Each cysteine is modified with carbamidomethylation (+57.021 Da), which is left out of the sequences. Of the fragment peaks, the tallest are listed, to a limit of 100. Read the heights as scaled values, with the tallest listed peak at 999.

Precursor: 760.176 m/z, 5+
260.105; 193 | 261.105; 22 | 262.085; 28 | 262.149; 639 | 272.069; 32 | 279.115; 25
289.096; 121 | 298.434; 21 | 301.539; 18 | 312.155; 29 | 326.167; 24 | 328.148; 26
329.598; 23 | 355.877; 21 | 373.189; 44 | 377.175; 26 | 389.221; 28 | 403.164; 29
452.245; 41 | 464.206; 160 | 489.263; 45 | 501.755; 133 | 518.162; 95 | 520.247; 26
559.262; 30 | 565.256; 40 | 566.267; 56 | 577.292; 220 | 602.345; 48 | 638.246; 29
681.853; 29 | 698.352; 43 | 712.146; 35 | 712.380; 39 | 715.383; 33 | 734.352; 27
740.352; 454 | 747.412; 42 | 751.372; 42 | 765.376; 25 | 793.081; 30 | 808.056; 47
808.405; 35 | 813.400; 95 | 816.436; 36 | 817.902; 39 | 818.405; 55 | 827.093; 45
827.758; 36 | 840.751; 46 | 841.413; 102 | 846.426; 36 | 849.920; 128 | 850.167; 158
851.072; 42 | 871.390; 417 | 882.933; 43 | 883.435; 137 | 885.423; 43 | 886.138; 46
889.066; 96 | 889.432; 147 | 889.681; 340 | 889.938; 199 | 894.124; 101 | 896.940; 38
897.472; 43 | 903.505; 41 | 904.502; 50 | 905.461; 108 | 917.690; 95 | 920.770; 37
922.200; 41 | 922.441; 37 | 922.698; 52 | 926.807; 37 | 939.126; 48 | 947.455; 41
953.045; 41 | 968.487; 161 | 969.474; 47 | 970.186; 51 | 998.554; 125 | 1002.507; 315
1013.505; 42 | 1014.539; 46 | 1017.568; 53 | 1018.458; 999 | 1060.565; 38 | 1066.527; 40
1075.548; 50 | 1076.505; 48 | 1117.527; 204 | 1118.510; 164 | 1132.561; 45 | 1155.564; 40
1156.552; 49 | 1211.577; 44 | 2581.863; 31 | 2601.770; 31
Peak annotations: y2 = 262.149 | y3 = 377.175 | y4 = 464.206 | y5 = 577.292 | y6 = 740.352 | y7 = 871.390 | y8 = 1018.458 | y9 = 1117.527 | y9^2 = 559.262 | y15^2 = 882.933 | y19^3 = 765.376 | y21^3 = 827.093 | y24^3 = 926.807 | b3 = 403.164 | b10 = 1118.510 | b24^3 = 894.124 | FM internal = 279.115 | CQ internal = 289.096
Peptide matches:
  LECGANDMKVSLGKCQLKSLGFDKVFMYLSDSR (prob. 0.90)
Modified residues: only the fixed ones
Molecular formula: C164H266N44O51S4
Backbone bonds with an ion: 14 of 32
Source protein: Uromodulin (UMOD, P07911)
Residues: 333-365
Organism: Homo sapiens
Precursor neutral mass: 3795.844 Da

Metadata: This one is from Homo sapiens. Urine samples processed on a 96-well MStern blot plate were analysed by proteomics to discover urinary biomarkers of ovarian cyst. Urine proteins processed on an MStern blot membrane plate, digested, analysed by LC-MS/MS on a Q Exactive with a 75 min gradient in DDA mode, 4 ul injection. Conditions of this sample: material: urine; method: MStern blot, Q Exactive, 75 min gradient, DDA. Digestion: trypsin. Fragmentation by HCD.